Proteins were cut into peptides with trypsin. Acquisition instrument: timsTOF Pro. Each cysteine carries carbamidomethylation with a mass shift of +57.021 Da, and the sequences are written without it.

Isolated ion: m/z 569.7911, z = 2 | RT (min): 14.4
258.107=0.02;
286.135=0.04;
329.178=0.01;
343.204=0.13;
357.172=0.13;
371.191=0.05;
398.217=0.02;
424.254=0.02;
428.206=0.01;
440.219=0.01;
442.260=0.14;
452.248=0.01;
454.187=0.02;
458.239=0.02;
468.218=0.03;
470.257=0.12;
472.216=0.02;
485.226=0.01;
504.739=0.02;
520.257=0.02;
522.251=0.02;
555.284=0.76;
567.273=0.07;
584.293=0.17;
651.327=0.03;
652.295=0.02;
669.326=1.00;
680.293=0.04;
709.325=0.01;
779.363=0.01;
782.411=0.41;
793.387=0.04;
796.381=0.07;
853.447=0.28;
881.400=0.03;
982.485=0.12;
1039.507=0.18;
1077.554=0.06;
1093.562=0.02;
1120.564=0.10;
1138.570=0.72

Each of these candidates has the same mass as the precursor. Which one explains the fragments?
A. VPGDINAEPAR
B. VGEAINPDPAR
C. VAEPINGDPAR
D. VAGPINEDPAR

VGEAINPDPAR (B).

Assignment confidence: firm
Peaks accounted for: y3 at 343.204, y4 at 458.239, y5 at 555.284, y6 at 669.326, y7 at 782.411, y8 at 853.447, y9 at 982.485, y10 at 1039.507, y10^2 at 520.257, b3 at 286.135, b4 at 357.172, b5 at 470.257, b6 at 584.293, b8 at 796.381, y4-H2O at 440.219, y6-H2O at 651.327, y6-NH3 at 652.295, b5-H2O at 452.248, b6-NH3 at 567.273, b8-NH3 at 779.363, a4 at 329.178, a5 at 442.260, precursor at 1138.570, internal-GEA at 258.107, internal-GEAI at 371.191